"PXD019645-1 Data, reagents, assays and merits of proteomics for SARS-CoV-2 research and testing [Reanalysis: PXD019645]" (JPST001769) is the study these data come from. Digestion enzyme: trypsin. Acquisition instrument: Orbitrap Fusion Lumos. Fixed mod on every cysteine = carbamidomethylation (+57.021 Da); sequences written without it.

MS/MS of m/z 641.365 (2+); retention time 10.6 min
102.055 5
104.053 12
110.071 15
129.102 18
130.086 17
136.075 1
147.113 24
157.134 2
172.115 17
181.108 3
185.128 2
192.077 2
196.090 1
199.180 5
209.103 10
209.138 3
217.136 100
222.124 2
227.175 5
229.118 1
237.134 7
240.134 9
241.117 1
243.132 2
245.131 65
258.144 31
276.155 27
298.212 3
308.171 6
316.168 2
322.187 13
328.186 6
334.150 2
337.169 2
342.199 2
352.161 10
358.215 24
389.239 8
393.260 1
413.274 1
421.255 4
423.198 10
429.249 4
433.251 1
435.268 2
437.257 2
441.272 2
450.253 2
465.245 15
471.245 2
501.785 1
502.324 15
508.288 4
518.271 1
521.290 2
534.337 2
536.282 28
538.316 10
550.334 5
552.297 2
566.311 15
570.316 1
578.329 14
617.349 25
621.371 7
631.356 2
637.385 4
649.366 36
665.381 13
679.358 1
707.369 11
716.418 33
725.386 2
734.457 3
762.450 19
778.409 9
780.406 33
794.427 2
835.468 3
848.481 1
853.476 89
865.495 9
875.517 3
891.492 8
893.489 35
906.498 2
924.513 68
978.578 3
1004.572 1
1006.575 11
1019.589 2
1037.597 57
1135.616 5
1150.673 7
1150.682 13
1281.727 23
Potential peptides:
  MLLAHVDLIEK (confidence 0.99)
Mods: none; Calculated monoisotopic mass: 1280.7162 Da; Bond coverage: 10 of 10; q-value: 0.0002; Neutral mass: 1280.715 Da; Stretches of unproven order: none
Fragment ions: E immonium at 102.055, M immonium at 104.053, H immonium at 110.071, y1-H2O at 129.102, y1-NH3 at 130.086, y1 at 147.113, LA-CO internal at 157.134, AH-CO internal at 181.108, LA internal at 185.128, LL-CO internal at 199.180, AH internal at 209.103, HV-CO internal at 209.138, a2 at 217.136, LL internal at 227.175, DL internal at 229.118, HV internal at 237.134, IE internal at 243.132, b2 at 245.131, y2-H2O at 258.144, y2 at 276.155, LLA internal at 298.212, AHV internal at 308.171, LAH internal at 322.187, VDL internal at 328.186, DLI internal at 342.199, HVD internal at 352.161, b3 at 358.215, y3 at 389.239, LAHV internal at 421.255, AHVD internal at 423.198, b4 at 429.249, LLAH internal at 435.268, VDLI internal at 441.272, HVDL internal at 465.245, DLIE internal at 471.245, y4 at 502.324, a5 at 538.316, b5 at 566.311, y5 at 617.349, a6 at 637.385, b6 at 665.381, y6 at 716.418, b7 at 780.406, y7-H2O at 835.468, y7 at 853.476, a8 at 865.495, b8 at 893.489, y8-H2O at 906.498, y8 at 924.513, a9 at 978.578, b9 at 1006.575, y9-H2O at 1019.589, y9 at 1037.597, b10 at 1135.616, y10 at 1150.682, prec at 1281.727